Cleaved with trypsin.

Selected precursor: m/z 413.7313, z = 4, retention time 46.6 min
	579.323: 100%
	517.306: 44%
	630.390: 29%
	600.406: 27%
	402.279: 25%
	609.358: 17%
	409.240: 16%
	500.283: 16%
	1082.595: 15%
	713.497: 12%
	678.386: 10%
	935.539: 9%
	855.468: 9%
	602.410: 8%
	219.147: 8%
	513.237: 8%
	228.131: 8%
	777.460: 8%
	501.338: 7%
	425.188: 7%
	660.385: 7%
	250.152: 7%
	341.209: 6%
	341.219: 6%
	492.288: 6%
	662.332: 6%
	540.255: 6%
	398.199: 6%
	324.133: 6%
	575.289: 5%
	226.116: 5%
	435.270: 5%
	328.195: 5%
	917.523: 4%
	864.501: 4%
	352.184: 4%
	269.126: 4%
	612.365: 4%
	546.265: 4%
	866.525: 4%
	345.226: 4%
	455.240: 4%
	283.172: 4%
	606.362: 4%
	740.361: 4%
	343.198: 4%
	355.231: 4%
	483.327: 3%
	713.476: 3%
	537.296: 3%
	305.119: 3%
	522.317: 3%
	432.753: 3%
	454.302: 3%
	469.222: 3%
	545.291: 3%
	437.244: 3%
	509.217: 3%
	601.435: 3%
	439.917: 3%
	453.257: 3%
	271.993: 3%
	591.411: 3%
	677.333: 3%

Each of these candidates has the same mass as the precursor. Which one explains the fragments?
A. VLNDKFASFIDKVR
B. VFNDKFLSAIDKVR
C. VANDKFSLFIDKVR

A - VLNDKFASFIDKVR. In terms of matched b and y ions, the counts are 8 for A, 3 for B and 4 for C.

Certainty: very strong
Peak identities: y3 at 402.279 | y4 at 517.306 | y5 at 630.390 | y6 at 777.460 | y7 at 864.501 | y7 2+ at 432.753 | y8 at 935.539 | y9 at 1082.595 | y4-NH3 at 500.283 | y4-H2O 2+ at 250.152 | y8-H2O at 917.523 | internal DKV at 343.198